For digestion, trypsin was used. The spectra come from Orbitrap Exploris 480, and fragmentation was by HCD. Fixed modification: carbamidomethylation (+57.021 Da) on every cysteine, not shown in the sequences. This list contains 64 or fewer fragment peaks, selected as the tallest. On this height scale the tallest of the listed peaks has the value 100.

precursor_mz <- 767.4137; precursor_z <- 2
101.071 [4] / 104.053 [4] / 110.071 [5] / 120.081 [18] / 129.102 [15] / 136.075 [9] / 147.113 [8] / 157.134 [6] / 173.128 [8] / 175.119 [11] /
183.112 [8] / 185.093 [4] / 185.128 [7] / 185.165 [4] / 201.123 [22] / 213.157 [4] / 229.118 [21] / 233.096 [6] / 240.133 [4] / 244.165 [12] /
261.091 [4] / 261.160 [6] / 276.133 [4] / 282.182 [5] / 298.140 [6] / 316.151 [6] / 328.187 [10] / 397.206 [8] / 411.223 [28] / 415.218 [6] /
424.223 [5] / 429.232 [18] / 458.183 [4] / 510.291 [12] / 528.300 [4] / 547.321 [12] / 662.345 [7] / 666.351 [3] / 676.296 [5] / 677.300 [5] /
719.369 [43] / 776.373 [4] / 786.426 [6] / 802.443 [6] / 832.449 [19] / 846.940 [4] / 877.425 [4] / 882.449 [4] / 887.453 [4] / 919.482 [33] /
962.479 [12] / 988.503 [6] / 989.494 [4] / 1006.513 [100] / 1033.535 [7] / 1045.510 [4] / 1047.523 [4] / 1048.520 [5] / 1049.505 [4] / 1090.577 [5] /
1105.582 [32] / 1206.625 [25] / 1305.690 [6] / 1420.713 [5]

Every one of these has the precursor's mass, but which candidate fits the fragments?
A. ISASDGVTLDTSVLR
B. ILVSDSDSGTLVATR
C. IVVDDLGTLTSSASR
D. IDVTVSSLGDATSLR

D
Ion matches (b and y): 3 for A, 5 for B, 3 for C and 15 for D.

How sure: 0.99
Interpreted peaks:
y1 175.12
y5 547.32
y6 662.35
y7 719.37
y8 832.45
y9 919.48
y10 1006.51
y11 1105.58
y12 1206.63
y13 1305.69
y14 1420.71
b2 229.12
b3 328.19
b4 429.23
b5 528.30
y10-H2O 988.50
y10-NH3 989.49
b4-H2O 411.22
b5-H2O 510.29
a2 201.12
internal-DVT-H2O 298.14
internal-DVT 316.15
internal-DVTV 415.22